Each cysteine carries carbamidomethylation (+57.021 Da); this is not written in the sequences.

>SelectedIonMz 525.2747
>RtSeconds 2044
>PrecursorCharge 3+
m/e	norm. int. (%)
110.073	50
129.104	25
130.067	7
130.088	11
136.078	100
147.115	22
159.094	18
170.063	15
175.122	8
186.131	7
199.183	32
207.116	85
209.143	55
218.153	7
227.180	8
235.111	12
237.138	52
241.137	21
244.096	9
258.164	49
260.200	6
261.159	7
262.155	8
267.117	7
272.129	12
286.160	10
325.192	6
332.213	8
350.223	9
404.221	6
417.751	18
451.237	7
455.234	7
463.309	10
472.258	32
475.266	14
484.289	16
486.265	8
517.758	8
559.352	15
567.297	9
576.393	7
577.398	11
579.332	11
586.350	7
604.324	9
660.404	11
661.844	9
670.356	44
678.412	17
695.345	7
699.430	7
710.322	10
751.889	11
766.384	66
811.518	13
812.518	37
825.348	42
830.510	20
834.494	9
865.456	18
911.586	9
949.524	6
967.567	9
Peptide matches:
* AYNEEHGITPTTIK, probability 0.99
Mods: none
Backbone bonds with an ion: 8 of 13
From protein: UvrABC system protein B (uvrB, A0A1D2LJC5)
Residues: 577-590
Residues the ladder does not order: N3-E5, G7-I8, P10-T12
Annotation: {"immonium H": 110.073, "y1-H2O": 129.104, "y1-NH3": 130.088, "immonium Y": 136.078, "y1": 147.115, "a2": 207.116, "b2": 235.111, "y2": 260.200, "y9 2+": 484.289, "y5": 559.352, "y11-H2O 2+": 604.324, "y6": 660.404, "y12-NH3 2+": 661.844, "y12 2+": 670.356, "y13 2+": 751.889, "y8": 830.510, "y9": 967.567}
Probably co-isolated: HVIILPNNK (2+), giving b2 237.138, y2 261.159, b3 350.223, b4 463.309, y4 472.258, b5 576.393, y7 811.518

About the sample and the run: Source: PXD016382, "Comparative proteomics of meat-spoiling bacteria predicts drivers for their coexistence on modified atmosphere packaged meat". Experimental condition: material: bacterial cells; medium: meat simulation medium; time: exponential growth phase. Protease: trypsin. Fragmentation: HCD; instrument: Q Exactive HF-X.